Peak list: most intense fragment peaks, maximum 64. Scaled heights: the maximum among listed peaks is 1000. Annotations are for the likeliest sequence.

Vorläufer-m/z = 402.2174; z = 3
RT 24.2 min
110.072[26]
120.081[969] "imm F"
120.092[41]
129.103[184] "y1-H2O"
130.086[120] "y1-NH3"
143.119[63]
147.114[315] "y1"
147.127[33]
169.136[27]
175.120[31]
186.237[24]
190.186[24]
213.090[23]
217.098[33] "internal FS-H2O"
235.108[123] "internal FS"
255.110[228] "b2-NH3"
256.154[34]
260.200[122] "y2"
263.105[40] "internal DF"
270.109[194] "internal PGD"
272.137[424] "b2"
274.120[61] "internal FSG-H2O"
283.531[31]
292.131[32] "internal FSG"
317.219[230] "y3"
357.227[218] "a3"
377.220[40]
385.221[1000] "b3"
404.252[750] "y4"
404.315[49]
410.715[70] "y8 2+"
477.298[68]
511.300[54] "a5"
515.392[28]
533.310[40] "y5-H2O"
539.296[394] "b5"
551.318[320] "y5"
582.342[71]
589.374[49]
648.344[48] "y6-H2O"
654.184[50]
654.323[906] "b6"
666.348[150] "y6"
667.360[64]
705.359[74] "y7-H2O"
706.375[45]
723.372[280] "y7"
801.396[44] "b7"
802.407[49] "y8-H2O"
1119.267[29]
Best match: DRLPGDFSGLK (confident)
Modifications: none
Backbone bonds with an ion: 9 of 10
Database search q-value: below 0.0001

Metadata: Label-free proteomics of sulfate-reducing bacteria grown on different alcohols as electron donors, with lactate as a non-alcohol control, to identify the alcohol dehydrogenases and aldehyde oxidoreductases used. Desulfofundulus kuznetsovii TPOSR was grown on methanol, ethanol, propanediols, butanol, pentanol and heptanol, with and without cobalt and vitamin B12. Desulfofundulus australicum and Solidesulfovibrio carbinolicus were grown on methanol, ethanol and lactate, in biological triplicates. Conditions of this sample: material: cells; genotype: wild type; treatment: electron donor: methanol; dose: 20 mM; medium: sulfate basal medium with cobalt and vitamin B12; time: mid-exponential phase. Protease for the digest: trypsin. Mass spectrometer Orbitrap Exploris 480, fragmentation HCD.